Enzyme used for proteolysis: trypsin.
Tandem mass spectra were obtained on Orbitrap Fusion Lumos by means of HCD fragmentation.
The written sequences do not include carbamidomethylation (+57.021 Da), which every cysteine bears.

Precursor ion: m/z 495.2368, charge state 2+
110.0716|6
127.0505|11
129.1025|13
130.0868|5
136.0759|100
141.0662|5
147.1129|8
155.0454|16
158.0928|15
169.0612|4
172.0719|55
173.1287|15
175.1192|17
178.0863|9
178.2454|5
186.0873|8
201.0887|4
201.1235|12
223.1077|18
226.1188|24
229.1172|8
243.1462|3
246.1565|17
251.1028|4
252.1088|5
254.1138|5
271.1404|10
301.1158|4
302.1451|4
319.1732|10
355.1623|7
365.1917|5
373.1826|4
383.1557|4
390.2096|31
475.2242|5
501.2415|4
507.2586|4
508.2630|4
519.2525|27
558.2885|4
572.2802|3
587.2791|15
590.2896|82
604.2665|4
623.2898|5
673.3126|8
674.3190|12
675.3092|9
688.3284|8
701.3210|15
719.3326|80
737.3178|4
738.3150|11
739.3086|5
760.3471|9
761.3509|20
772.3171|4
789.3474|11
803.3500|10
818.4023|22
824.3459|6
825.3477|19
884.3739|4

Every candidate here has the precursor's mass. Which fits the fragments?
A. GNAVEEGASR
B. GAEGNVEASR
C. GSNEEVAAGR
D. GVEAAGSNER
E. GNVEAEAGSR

E. Matching b and y ions: 5 for A, 1 for B, 1 for C, 1 for D and 9 for E.

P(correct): 99%
Fragment ions:
* 175.1192 = y1 +R
* 319.1732 = y3 +GS
* 390.2096 = y4 +A
* 519.2525 = y5 +E
* 590.2896 = y6 +A
* 719.3326 = y7 +E
* 818.4023 = y8 +V
* 172.0719 = b2 +GN
* 271.1404 = b3 +V
* 158.0928 = y1-NH3
* 302.1451 = y3-NH3
* 373.1826 = y4-NH3
* 501.2415 = y5-H2O
* 572.2802 = y6-H2O
* 701.3210 = y7-H2O
* 155.0454 = b2-NH3
* 254.1138 = b3-NH3
* 383.1557 = b4-NH3
* 243.1462 = a3
* 201.0887 = internal EA
* 201.1235 = internal VE-CO
* 229.1172 = internal VE